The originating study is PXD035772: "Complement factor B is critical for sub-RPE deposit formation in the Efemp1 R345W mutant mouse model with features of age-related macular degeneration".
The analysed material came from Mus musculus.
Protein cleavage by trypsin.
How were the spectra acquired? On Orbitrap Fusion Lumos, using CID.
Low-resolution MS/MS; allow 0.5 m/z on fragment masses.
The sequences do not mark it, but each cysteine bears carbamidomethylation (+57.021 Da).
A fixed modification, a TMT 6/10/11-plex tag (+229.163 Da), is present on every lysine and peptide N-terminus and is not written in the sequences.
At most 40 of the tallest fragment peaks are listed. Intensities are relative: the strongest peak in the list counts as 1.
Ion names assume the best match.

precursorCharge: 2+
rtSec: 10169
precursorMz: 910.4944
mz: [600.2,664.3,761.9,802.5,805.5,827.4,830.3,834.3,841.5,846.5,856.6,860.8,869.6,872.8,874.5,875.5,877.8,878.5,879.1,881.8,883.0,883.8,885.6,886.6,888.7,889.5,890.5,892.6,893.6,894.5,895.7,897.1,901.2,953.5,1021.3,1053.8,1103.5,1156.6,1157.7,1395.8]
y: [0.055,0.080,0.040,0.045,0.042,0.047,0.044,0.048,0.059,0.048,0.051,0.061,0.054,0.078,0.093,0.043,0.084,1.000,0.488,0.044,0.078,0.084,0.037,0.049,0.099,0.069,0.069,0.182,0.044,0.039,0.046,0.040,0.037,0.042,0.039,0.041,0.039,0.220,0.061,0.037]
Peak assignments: y10 (1156.6), b4 (664.3), b6 (874.5), b6-H2O (856.6), a6 (846.5), b6+i (875.5), y10+i (1157.7)
Suggested sequence: M[Oxidation]MGVPLQCSALLVR, 45%; MM[Oxidation]GVPLQCSALLVR, 10%
Neutral mass: 1818.974 Da